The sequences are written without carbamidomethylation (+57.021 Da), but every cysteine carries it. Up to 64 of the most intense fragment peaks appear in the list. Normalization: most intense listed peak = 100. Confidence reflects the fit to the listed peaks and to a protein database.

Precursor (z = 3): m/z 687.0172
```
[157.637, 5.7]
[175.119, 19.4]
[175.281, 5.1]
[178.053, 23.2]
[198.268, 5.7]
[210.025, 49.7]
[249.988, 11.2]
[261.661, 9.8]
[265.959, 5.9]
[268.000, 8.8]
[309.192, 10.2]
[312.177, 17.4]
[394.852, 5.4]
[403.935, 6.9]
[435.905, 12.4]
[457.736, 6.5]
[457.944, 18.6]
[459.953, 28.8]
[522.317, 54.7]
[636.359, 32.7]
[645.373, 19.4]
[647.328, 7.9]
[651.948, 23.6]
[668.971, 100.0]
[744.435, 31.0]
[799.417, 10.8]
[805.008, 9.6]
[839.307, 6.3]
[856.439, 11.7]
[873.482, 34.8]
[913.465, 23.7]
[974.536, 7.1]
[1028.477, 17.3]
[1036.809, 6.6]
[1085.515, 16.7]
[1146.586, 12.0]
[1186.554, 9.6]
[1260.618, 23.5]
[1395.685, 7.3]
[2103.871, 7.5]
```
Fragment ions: 175.119 -> y1+, 261.661 -> y4++, 312.177 -> y2+, 522.317 -> y4+, 636.359 -> y5+, 645.373 -> b5+, 744.435 -> b6+, 799.417 -> y6+, 856.439 -> y7+, 873.482 -> b7+, 913.465 -> y8+, 974.536 -> b8+, 1028.477 -> y9+, 1085.515 -> y10+, 1146.586 -> b10+, 1186.554 -> y11+, 1260.618 -> b12+
Best hit: FLREVVETGDGGYNPLHR 99%
Modifications: none
Molecular formula: C91H139N27O28
Theoretical neutral mass: 2058.0283 Da
Precursor error: +0.7 ppm
Explained intensity: 49%
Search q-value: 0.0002
Measured neutral mass: 2058.030 Da

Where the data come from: Species listed for the study: Leishmania tarentolae and Trypanosoma cruzi cruzi. For digestion, trypsin was used. Spectra from Q Exactive.